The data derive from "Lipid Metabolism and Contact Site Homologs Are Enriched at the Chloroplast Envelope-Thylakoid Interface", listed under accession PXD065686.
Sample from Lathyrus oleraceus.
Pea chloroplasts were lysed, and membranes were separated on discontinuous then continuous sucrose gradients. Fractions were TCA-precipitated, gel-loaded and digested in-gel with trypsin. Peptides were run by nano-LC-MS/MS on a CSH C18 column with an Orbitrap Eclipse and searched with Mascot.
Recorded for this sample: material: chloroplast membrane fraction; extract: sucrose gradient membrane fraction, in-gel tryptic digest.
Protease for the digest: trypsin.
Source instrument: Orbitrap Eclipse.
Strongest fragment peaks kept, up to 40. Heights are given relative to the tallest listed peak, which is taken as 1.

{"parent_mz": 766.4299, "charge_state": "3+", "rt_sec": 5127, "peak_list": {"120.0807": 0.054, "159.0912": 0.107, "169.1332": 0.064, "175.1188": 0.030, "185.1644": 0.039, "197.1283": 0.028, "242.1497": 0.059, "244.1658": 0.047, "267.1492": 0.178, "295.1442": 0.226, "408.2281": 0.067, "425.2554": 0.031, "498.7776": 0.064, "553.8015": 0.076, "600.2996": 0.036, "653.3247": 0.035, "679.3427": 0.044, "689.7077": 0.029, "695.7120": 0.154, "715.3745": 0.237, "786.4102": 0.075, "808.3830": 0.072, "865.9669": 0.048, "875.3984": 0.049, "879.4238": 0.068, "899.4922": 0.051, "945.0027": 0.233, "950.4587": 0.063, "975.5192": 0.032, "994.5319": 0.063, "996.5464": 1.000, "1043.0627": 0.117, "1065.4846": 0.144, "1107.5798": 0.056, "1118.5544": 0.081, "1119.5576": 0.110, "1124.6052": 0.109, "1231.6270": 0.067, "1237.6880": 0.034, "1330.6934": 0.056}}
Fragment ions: [(175.1188, "y1 +R"), (1231.6270, "y12"), (1330.6934, "y13 +V"), (865.9669, "y17^2"), (945.0027, "y19^2 +GT"), (994.5319, "y20^2 +V"), (1043.0627, "y21^2 +P"), (695.7120, "y21^3"), (185.1644, "a2"), (169.1332, "int(PV-CO)"), (197.1283, "int(PV)")]
Rank 1: VLPVGTSLTVVGEAAKDDVGTIR
Posterior probability: 0.90
Modified residues: none
Calculated mass: 2296.2638 Da
Bond coverage: 7 of 22
From protein: RING-type E3 ubiquitin transferase (KIW84_064611, A0A9D4WAR0)
Position in protein: 217-239
Precursor neutral mass: 2296.268 Da
Probable second peptide in the scan: GEIC[Carbamidomethyl]DINGNC[Carbamidomethyl]VDAAEDELFR (3+, m/z 766.33): y5 679.3427, y6 808.3830, y7 879.4238, y8 950.4587, y9 1065.4846